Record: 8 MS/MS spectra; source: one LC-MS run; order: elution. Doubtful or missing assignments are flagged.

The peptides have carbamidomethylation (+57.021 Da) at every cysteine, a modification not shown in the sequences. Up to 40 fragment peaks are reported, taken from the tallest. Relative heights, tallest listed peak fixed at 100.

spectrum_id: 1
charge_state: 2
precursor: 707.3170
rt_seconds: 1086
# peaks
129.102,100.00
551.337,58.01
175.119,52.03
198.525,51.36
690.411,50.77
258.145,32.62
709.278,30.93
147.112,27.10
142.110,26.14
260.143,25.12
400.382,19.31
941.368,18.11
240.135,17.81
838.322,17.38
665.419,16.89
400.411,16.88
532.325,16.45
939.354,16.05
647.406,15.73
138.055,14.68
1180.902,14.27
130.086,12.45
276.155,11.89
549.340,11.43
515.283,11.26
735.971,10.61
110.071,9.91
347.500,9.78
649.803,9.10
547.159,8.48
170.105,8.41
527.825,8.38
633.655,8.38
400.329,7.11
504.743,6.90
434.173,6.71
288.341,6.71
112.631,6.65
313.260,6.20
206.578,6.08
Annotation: none
Best candidate: no reliable match
Precursor neutral mass: 1412.619 Da

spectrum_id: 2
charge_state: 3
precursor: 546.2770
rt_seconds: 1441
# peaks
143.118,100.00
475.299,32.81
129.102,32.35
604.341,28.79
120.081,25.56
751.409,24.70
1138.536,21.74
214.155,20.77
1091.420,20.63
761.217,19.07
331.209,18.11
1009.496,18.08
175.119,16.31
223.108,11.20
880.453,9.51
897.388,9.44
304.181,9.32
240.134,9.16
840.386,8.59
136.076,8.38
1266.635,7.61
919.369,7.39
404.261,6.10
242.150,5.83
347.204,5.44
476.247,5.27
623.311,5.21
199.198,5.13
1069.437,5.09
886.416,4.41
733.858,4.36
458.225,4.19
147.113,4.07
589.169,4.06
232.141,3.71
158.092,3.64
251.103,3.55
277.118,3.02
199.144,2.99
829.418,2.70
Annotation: none
Best candidate: unassigned
Precursor neutral mass: 1635.809 Da

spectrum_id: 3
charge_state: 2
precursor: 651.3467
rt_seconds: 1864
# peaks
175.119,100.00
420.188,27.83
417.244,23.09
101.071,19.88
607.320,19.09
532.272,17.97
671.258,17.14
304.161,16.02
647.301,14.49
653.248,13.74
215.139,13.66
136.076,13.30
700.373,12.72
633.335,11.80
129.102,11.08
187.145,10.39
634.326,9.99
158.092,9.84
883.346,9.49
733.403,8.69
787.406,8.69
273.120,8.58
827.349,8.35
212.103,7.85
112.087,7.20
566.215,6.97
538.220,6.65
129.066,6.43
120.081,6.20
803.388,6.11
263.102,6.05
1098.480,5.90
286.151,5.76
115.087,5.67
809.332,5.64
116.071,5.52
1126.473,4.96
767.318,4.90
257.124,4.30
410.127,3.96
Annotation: none
Best candidate: no peptide assigned
Precursor neutral mass: 1300.679 Da

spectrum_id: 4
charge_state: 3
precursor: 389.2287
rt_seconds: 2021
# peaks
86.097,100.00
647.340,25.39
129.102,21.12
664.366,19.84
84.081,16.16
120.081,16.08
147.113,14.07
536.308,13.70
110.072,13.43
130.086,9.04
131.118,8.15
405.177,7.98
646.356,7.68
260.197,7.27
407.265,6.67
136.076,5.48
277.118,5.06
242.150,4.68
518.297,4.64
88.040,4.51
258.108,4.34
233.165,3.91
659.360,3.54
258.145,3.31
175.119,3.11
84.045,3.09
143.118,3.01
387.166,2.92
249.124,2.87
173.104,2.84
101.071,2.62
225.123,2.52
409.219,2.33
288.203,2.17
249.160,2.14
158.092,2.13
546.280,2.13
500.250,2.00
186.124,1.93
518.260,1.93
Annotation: none
Best candidate: none found
Precursor neutral mass: 1164.664 Da

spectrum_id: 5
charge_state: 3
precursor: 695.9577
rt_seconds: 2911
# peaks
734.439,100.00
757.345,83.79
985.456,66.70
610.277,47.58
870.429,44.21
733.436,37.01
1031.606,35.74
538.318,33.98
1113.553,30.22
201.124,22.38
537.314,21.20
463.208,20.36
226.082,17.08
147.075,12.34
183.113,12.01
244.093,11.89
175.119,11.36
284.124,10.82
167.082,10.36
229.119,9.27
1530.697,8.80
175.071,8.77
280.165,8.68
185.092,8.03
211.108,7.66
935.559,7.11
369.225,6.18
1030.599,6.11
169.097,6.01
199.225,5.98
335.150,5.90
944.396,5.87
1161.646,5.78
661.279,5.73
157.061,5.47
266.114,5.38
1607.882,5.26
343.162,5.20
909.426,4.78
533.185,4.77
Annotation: none
Best candidate: no peptide assigned
Precursor neutral mass: 2084.851 Da

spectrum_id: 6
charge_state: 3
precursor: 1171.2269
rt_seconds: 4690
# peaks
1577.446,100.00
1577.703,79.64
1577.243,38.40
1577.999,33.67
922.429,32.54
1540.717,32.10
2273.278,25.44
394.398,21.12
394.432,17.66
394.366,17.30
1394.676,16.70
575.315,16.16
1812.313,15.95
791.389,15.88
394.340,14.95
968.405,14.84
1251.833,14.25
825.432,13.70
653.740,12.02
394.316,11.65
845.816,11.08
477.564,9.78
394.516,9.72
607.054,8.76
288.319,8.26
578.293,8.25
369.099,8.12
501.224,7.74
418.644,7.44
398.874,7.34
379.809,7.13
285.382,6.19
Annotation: none
Best candidate: unassigned
Precursor neutral mass: 3510.659 Da

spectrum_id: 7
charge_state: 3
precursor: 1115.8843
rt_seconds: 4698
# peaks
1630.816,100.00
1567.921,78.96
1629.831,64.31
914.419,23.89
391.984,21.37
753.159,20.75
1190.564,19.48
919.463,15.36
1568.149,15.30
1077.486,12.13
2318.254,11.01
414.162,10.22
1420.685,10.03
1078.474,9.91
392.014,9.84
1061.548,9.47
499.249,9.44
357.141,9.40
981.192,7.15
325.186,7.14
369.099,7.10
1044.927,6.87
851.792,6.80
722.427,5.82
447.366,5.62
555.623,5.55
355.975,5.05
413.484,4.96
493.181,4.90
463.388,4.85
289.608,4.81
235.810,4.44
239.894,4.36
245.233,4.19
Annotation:
ion	m/z
y7	919.46
y14	1629.83
b8	914.42
b9	1077.49
b10	1190.56
internal PIN	325.19
internal PGSD	357.14
internal PGSDG	414.16
Best candidate: VANHFDMVYLPGSDGIPINGETVYAYSLFR
P(correct): 60%
Other contenders: anything else, probability 40%
Precursor neutral mass: 3344.631 Da

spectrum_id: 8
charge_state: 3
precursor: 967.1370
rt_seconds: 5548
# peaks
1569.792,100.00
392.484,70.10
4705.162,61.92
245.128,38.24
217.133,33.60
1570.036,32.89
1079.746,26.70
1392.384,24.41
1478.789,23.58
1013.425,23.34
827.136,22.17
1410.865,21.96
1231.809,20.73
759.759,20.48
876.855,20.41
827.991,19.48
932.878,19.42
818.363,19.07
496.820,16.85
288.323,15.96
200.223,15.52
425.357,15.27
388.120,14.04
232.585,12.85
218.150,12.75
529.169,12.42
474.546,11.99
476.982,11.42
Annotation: none
Best candidate: none found
Precursor neutral mass: 2898.389 Da

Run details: The sample is from Schistosoma mansoni. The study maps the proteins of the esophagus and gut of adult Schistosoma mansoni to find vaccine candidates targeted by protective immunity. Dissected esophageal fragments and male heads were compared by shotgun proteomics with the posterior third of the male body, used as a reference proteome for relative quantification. Experimental condition: material: esophageal fragment; time: adult, 45 days after mouse infection. Protease used: trypsin.